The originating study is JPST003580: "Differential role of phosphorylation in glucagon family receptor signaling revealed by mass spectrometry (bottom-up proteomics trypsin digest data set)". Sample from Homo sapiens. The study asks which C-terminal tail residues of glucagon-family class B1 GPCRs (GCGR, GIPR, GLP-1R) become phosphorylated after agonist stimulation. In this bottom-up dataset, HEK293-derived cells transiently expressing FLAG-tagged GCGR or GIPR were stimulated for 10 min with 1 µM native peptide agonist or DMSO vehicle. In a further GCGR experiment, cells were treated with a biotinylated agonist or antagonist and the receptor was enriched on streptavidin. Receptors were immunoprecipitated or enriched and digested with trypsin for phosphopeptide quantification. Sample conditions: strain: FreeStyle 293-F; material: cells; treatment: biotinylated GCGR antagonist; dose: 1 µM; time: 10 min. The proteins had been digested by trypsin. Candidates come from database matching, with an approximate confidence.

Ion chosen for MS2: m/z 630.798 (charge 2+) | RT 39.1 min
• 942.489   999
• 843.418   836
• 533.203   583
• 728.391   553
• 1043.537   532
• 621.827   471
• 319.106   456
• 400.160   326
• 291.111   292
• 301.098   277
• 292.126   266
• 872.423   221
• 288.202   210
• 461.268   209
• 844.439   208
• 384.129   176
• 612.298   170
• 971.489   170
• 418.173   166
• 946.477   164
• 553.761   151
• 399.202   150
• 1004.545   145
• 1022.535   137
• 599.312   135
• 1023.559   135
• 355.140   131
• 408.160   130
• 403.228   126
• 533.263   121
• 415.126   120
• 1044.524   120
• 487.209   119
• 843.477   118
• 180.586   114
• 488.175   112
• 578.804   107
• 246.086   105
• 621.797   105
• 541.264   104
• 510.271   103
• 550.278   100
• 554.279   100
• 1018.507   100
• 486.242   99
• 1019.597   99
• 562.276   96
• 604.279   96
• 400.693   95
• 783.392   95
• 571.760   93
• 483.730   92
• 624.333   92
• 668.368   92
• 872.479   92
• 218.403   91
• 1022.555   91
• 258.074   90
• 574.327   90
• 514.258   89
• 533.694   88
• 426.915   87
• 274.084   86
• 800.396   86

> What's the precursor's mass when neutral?
1259.581 Da, calculated as (m/z − 1.00728) × 2.

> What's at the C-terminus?
Arginine, symbol R.

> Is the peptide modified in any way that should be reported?
Yep: carbamidomethylation on the N-terminus and carbamidomethylation on C1.

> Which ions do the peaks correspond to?
mz,ion
288.202,y(2) +LR
403.228,y(3) +D
728.391,y(6) +VPE
843.418,y(7) +D
942.489,y(8) +V
1043.537,y(9) +T
319.106,b(2) +[Carbamidomethyl]-C[Carbamidomethyl]T
418.173,b(3) +V
533.203,b(4) +D
514.258,y(4)-H2O
612.298,y(5)-NH3
301.098,b(2)-H2O
400.160,b(3)-H2O
291.111,a(2)
621.797,precursor-H2O²⁺

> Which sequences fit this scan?
[Carbamidomethyl]-C[Carbamidomethyl]TVDVPEDLR, highly likely, 90%

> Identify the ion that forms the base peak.
At m/z 942.489 the ion is y(8), which denotes the last 8 residues (VDVPEDLR), charge 1+.

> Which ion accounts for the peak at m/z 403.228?
The signal at m/z 403.228 is annotated y(3): the last 3 residues (DLR), charge 1+.

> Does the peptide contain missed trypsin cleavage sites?
Count: 0.

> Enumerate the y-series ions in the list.
y2, y3, y6, y7, y8 and y9.